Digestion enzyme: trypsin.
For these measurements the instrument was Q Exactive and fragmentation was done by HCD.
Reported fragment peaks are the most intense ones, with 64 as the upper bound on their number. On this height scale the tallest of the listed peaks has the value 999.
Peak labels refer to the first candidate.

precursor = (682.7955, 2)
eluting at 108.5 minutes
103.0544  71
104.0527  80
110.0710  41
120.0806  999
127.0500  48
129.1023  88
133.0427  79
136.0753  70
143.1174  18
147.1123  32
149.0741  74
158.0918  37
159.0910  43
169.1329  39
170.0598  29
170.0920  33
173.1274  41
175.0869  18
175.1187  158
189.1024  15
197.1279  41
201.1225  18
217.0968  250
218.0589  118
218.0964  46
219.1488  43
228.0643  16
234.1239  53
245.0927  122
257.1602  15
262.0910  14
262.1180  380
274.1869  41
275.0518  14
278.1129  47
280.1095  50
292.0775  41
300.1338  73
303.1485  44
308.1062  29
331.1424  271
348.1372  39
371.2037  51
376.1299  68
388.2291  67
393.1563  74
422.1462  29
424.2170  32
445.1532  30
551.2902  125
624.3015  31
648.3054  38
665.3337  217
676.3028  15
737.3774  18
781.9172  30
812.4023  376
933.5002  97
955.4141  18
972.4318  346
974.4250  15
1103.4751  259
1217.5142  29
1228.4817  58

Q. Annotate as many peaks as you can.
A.
m/z 175.1187: y1 +R
m/z 274.1869: y2 +V
m/z 388.2291: y3 +N
m/z 551.2902: y4 +Y
m/z 665.3337: y5 +N
m/z 812.4023: y6 +F
m/z 972.4318: y7 +C[+57.0215]
m/z 1103.4751: y8 +M
m/z 1217.5142: y9 +N
m/z 262.1180: b2 +FN
m/z 393.1563: b3 +M
m/z 158.0918: y1-NH3
m/z 257.1602: y2-NH3
m/z 371.2037: y3-NH3
m/z 648.3054: y5-NH3
m/z 955.4141: y7-NH3
m/z 245.0927: b2-NH3
m/z 376.1299: b3-NH3
m/z 234.1239: a2
m/z 278.1129: int(NY)
m/z 280.1095: int(C[+57.0215]F-CO)
m/z 292.0775: int(MC[+57.0215])
m/z 308.1062: int(C[+57.0215]F)
m/z 422.1462: int(C[+57.0215]FN)
m/z 104.0527: imm M
m/z 120.0806: imm F
m/z 133.0427: imm C(cam)
m/z 136.0753: imm Y

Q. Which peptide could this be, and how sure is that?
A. FNMC[+57.0215]FNYNVR
Estimated probability: 99%